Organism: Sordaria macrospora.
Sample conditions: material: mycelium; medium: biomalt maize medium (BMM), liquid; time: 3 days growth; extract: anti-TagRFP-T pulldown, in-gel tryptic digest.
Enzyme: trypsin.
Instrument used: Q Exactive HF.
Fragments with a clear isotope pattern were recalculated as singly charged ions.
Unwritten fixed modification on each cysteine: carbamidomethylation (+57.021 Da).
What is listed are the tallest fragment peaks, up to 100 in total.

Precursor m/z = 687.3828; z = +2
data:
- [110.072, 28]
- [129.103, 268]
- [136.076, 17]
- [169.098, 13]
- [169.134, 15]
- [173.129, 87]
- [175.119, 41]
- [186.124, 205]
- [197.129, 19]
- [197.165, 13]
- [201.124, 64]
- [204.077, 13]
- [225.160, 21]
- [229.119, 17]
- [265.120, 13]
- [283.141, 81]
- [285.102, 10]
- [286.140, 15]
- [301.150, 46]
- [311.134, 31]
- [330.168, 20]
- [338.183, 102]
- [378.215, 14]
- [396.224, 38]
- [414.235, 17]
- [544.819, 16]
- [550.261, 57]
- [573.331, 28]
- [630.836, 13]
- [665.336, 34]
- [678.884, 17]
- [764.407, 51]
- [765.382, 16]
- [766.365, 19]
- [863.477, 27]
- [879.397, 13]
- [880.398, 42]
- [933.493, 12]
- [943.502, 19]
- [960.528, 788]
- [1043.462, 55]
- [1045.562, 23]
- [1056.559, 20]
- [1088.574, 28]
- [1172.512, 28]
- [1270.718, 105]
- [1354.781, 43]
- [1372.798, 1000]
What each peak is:
  175.119 y1
  201.124 a2
  229.119 b2
  286.140 b3
  301.150 int. DGK
  396.224 b4-H2O
  414.235 b4
  544.819 y9++
  573.331 y10++
  630.836 y11++
  665.336 y5
  764.407 y6
  863.477 y7
  943.502 y8-NH3
  960.528 y8
Suggested sequence: LDGKPVVQTFNR (99%)
PTMs: none | Calculated mass: 1372.7463 Da | Precursor error: +3.5 ppm | Explained intensity: 33% | Bonds covered: 8 of 11 | Protein match: Dolichyl-diphosphooligosaccharide--protein glycosyltransferase subunit WBP1 (SMACR_01348, A0A8S8ZQY6) | Position in protein: 264-275 | Precursor neutral mass: 1372.751 Da